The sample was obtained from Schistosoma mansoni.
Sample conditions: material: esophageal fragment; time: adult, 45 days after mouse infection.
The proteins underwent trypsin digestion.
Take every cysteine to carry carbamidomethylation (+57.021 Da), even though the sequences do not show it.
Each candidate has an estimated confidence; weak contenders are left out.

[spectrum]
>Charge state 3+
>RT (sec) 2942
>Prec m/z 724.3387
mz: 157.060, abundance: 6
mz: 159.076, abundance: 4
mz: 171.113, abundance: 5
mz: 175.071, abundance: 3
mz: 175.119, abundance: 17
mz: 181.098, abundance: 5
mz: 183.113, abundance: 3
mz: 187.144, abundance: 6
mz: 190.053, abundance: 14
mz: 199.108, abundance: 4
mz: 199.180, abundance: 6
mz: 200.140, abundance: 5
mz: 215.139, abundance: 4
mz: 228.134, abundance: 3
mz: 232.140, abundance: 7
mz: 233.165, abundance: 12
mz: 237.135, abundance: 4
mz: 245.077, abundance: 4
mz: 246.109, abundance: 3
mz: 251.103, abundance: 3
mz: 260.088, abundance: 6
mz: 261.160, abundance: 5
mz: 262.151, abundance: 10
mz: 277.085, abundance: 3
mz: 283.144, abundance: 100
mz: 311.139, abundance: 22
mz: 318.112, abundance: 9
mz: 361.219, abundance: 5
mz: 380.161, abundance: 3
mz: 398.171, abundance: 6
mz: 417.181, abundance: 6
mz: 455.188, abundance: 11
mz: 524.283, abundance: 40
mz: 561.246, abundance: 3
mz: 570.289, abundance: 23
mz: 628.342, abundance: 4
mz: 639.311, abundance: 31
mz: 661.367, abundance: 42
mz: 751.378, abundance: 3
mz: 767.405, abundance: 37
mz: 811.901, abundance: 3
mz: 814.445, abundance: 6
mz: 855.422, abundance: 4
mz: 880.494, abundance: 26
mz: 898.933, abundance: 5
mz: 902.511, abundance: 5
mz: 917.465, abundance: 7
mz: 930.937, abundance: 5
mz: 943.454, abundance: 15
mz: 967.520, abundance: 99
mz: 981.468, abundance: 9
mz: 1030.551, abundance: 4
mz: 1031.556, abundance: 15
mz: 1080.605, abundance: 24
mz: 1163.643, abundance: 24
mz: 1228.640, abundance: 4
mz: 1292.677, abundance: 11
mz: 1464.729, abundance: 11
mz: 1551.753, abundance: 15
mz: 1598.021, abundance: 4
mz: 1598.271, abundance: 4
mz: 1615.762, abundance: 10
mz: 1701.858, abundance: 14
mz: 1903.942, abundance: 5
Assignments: 283.144 is a2 | 967.520 is y8 | 524.283 is y4 | 767.405 is y6 | 639.311 is y5 | 880.494 is y7 | 1163.643 is y10-CH4SO | 1080.605 is y9 | 311.139 is b2 | 175.119 is y1 | 1292.677 is y11-CH4SO | 1464.729 is y13-CH4SO | 1615.762 is y14 | 262.151 is y2 | 157.060 is internal-SS-H2O | 260.088 is internal-SGD | 398.171 is b3 | 930.937 is y17(2+) | 898.933 is y17-CH4SO(2+) | 361.219 is y3 | 159.076 is internal-SA | 245.077 is internal-DE | 277.085 is internal-EM[Oxidation] | 251.103 is internal-YS | 175.071 is internal-SS | 246.109 is internal-SSA | 380.161 is b3-H2O
Candidate: FYSSASGDEM[Oxidation]ISLKDYVSR (0.99)
PTMs: oxidation on M10
Molecular formula: C94H143N23O34S
Calculated monoisotopic mass: 2169.9889 Da
Precursor error: +2.5 ppm
Bond coverage: 12 of 18
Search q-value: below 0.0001
Observed mass: 2169.994 Da